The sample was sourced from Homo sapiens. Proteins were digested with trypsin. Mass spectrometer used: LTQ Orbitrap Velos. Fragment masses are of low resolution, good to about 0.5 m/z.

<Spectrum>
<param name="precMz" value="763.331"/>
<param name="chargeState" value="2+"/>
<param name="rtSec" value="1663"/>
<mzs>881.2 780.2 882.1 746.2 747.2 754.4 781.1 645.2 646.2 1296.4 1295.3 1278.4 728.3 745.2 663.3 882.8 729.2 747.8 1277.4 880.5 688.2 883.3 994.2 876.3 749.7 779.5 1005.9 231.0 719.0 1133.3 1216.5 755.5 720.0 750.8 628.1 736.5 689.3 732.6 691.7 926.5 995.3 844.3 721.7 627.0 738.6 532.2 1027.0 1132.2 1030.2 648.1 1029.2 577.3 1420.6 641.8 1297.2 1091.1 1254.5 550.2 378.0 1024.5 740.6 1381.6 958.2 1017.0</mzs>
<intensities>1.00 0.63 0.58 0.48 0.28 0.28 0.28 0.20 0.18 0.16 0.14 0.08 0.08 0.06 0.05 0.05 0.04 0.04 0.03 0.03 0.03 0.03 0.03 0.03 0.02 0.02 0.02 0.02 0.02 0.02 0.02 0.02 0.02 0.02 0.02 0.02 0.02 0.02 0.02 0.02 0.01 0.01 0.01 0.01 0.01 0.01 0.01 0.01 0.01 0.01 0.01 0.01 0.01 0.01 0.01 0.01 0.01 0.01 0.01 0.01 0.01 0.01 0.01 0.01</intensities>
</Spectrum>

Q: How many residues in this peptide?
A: It has 14 residues.

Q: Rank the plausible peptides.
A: MVETALTPDACYPD - almost certain

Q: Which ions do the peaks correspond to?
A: b6 645.2, b7-18 728.3, b7-18 isotope 729.2, b7 746.2, b7 isotope 747.2, precursor-18^2 754.4, y7 780.2, y7 isotope 781.1, y8 881.2, y8 isotope 882.1, y9 994.2, y9 isotope 995.3, y12 1295.3

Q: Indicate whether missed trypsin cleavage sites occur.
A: There are none.

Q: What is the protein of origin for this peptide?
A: Immunoglobulin J chain (JCHAIN, P01591), residues 146 to 159.

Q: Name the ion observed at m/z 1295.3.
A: The ion at m/z 1295.3 is y12, corresponding to the last 12 residues (ETALTPDACYPD), charge 1+.